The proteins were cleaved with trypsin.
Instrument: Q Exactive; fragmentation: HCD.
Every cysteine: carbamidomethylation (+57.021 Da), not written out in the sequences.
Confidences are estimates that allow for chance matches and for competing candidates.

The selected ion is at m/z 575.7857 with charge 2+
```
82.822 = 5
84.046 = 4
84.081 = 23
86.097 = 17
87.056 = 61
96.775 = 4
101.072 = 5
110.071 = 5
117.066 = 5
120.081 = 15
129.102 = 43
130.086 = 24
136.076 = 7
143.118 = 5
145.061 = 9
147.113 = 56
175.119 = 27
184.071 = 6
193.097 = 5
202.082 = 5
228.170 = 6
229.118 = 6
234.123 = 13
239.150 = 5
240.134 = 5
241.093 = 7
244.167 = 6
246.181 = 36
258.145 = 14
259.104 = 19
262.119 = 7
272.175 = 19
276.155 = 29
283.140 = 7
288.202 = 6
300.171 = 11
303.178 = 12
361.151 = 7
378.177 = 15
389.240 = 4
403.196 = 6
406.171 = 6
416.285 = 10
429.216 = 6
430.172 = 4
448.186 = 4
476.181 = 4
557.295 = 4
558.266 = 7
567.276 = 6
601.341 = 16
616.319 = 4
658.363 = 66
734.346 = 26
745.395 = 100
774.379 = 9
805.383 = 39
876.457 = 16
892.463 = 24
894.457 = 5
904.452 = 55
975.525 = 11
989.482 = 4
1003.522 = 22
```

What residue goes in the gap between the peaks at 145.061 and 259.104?
The residue matching the gap of 114.043 is asparagine (N), residue mass 114.043.

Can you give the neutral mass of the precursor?
Take the m/z, subtract 1.00728, multiply what remains by 2, and you get 1149.557 Da.

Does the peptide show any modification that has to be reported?
No modifications to list.

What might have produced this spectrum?
GSNFSGGQLQR (0.99)

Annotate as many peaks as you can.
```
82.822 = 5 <none>
84.046 = 4 <Q-NH3 immonium>
84.081 = 23 <none>
86.097 = 17 <L/I immonium>
87.056 = 61 <N immonium>
96.775 = 4 <none>
101.072 = 5 <Q immonium>
110.071 = 5 <none>
117.066 = 5 <a2>
120.081 = 15 <F immonium>
129.102 = 43 <none>
130.086 = 24 <none>
136.076 = 7 <none>
143.118 = 5 <none>
145.061 = 9 <b2>
147.113 = 56 <none>
175.119 = 27 <y1>
184.071 = 6 <internal SGG-H2O>
193.097 = 5 <none>
202.082 = 5 <internal SGG>
228.170 = 6 <none>
229.118 = 6 <none>
234.123 = 13 <none>
239.150 = 5 <none>
240.134 = 5 <none>
241.093 = 7 <b3-H2O>
244.167 = 6 <none>
246.181 = 36 <none>
258.145 = 14 <none>
259.104 = 19 <b3>
262.119 = 7 <none>
272.175 = 19 <none>
276.155 = 29 <none>
283.140 = 7 <none>
288.202 = 6 <none>
300.171 = 11 <none>
303.178 = 12 <y2>
361.151 = 7 <none>
378.177 = 15 <a4>
389.240 = 4 <none>
403.196 = 6 <none>
406.171 = 6 <b4>
416.285 = 10 <none>
429.216 = 6 <none>
430.172 = 4 <none>
448.186 = 4 <none>
476.181 = 4 <b5-NH3>
557.295 = 4 <none>
558.266 = 7 <none>
567.276 = 6 <none>
601.341 = 16 <y5>
616.319 = 4 <none>
658.363 = 66 <y6>
734.346 = 26 <none>
745.395 = 100 <y7>
774.379 = 9 <none>
805.383 = 39 <none>
876.457 = 16 <none>
892.463 = 24 <y8>
894.457 = 5 <none>
904.452 = 55 <none>
975.525 = 11 <none>
989.482 = 4 <y9-NH3>
1003.522 = 22 <none>
```

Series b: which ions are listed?
b2, b3 and b4.

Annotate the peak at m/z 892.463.
m/z 892.463 is due to y8, that is, the last 8 residues (FSGGQLQR), charge 1+.